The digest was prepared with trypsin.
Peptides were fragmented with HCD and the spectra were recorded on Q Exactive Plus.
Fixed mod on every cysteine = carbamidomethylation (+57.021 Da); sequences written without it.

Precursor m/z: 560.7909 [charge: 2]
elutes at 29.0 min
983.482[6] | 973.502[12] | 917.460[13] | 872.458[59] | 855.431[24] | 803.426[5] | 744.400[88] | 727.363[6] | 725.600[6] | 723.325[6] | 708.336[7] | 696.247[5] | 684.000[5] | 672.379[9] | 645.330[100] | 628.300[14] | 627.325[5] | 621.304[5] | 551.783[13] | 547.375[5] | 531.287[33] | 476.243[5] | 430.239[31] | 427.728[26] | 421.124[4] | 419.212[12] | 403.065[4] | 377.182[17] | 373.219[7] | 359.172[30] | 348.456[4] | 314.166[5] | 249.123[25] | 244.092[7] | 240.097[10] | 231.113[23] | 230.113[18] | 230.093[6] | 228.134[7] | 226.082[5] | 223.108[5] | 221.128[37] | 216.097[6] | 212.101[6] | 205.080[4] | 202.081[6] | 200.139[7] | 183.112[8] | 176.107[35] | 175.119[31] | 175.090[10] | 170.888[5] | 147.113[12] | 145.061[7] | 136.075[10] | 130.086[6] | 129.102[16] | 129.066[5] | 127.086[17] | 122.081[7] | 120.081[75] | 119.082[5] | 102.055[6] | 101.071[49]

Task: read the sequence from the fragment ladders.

The precursor m/z of 560.7909 at charge 2+ translates to a neutral mass of 1119.567 Da.

y-ion ladder, read starting at the C-terminus, from H2O plus a proton (19.018):
y1 175.119: +156.101 = R
y3 373.219: +198.100 = a gap that may be P + T (this step gives no order)
y4 430.239: +57.020 = G
y5 531.287: +101.048 = T
y6 645.330: +114.043 = N
y7 744.400: +99.070 = V
y8 872.458: +128.058 = Q
y9 973.502: +101.044 = T
The gap from the last y ion to the whole peptide (MH+) is 147.07, which corresponds to F

From the N-terminus, the b series, with one proton (1.007) as its origin:
b2 249.123: +248.116 = a gap that may be F + T (this step gives no order)
b3 377.182: +128.059 = Q

The steps fix FTQVNTG[gap 198.100]R, where a mass stands for residues that they leave open.

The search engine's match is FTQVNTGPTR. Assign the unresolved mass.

198.100: PT, 198.100 by calculation
Its calculated mass is 1119.567 Da, and the precursor gives 1119.567.

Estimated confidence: 0.99
Fragment annotation:
- 101.071: immonium Q
- 120.081: immonium F
- 175.119: y1
- 200.139: int. QV-CO
- 212.101: int. TQ-H2O
- 216.097: int. NT
- 221.128: a2
- 228.134: int. QV
- 230.113: int. TQ
- 231.113: b2-H2O
- 249.123: b2
- 314.166: y6-H2O++
- 359.172: b3-H2O
- 373.219: y3
- 377.182: b3
- 427.728: y8-H2O++
- 430.239: y4
- 531.287: y5
- 551.783: parent-H2O++
- 627.325: y6-H2O
- 628.300: y6-NH3
- 645.330: y6
- 744.400: y7
- 855.431: y8-NH3
- 872.458: y8
- 973.502: y9